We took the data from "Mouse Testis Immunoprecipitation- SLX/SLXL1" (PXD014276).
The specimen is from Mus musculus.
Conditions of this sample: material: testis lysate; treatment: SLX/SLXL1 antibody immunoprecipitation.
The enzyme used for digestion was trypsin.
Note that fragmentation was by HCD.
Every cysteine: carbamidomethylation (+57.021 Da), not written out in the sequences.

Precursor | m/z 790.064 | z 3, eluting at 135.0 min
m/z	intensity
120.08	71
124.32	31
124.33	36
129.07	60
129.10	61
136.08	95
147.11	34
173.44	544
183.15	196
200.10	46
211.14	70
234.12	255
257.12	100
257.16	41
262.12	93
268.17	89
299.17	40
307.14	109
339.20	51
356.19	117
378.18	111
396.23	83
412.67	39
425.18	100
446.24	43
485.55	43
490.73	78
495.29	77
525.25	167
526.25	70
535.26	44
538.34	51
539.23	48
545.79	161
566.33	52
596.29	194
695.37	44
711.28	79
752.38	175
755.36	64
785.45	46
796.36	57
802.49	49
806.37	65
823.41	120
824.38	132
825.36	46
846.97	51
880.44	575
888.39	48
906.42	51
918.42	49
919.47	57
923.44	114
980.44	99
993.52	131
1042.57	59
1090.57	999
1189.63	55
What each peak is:
147.11: y1
307.14: y2
378.18: y3
525.25: y4
596.29: y5
695.37: y6
752.38: y7
823.41: y8
880.44: y9
993.52: y10
1090.57: y11
545.79: y11 2+
1189.63: y12
262.12: b2
425.18: b3
539.23: b5
711.28: b7
923.44: b9
980.44: b10
129.10: y1-H2O
906.42: b9-NH3
234.12: a2
129.07: internal-GA
183.15: internal-PL-CO
200.10: internal-AQ
211.14: internal-PL
257.12: internal-GAQ
268.17: internal-PLG
299.17: internal-AQV
339.20: internal-PLGA
356.19: internal-VGAQ
396.23: internal-AQVP
495.29: internal-PLGAGV
120.08: immonium F
136.08: immonium Y
Peptide call: NFYGGN[Deamidated]GIVGAQVPLGAGVAFACK (prob. 95%)
Formula: C107H162N28O31S | Bonds covered: 18 of 23 | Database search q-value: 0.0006 | Protein: Pyruvate dehydrogenase E1 component subunit alpha, testis-specific form, mitochondrial (Pdha2, P35487) | Protein positions: 160-183 | Precursor neutral mass: 2367.170 Da